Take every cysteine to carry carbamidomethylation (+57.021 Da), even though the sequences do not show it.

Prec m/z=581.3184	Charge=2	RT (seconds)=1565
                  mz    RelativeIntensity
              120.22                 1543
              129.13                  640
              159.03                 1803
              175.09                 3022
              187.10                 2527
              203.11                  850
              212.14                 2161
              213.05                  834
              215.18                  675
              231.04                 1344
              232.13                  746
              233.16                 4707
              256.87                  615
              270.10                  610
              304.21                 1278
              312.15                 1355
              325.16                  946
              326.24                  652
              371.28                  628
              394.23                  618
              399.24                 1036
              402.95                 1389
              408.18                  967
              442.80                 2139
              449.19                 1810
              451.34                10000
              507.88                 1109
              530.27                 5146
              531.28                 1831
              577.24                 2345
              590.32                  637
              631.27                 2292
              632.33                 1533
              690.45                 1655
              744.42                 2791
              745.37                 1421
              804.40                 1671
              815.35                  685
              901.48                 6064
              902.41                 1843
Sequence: VMVVTLTGGER
Reliability: 0.75
Next best: nothing close
Measured neutral mass: 1160.622 Da
Fragment annotation:
y1 +R 175.09
y2 +E 304.21
y6 632.33
b2 +VM 231.04
b5 +VVT 530.27
b7 +LT 744.42
y8-NH3 815.35
b3-H2O 312.15
a2 203.11
b5 M+1 531.28
b7 M+1 745.37

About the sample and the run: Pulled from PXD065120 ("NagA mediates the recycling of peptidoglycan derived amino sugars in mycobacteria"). Sample source (organism): Mycolicibacterium smegmatis. Sample details: material: whole cells; medium: Middlebrook 7H9; time: mid-exponential phase (OD600 0.8); genotype: nagA deletion mutant. The proteins were cleaved with trypsin. Recorded on Orbitrap Fusion. Expect fragment mass errors of up to 0.5 m/z.